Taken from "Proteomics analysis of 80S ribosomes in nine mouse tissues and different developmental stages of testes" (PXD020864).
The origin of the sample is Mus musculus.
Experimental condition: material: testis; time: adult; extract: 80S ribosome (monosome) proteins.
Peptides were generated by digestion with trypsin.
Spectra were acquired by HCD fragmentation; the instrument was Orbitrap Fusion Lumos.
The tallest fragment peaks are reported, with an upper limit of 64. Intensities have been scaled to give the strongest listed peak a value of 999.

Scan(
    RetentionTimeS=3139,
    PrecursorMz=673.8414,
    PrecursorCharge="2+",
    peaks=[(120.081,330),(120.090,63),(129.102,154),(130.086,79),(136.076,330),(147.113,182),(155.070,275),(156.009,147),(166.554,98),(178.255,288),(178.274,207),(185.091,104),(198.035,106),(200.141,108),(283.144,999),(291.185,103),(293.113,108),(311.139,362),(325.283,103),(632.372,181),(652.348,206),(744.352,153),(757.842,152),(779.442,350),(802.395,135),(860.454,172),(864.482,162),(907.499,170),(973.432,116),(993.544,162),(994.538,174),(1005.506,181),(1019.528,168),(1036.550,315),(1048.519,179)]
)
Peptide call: FYEQFSK[Carbamyl]NIK
Estimated probability: 90%
Theoretical neutral mass: 1345.6667 Da
Mass error: +1.2 ppm
Explained intensity: 52%
Bonds covered: 6 of 9
From protein: Heat shock protein HSP 90-alpha (Hsp90aa1, P07901)
Protein positions: 438-447
Precursor neutral mass: 1345.668 Da
Residues whose order the peaks leave open: F1-Y2, S6-K7, N8-I9
Peak annotations: {"283.144": "a2", "311.139": "b2", "779.442": "y6", "120.081": "immonium F", "136.076": "immonium Y", "1036.550": "y8", "147.113": "y1", "632.372": "y5", "907.499": "y7", "129.102": "y1-H2O", "973.432": "b7", "293.113": "int YE", "130.086": "y1-NH3"}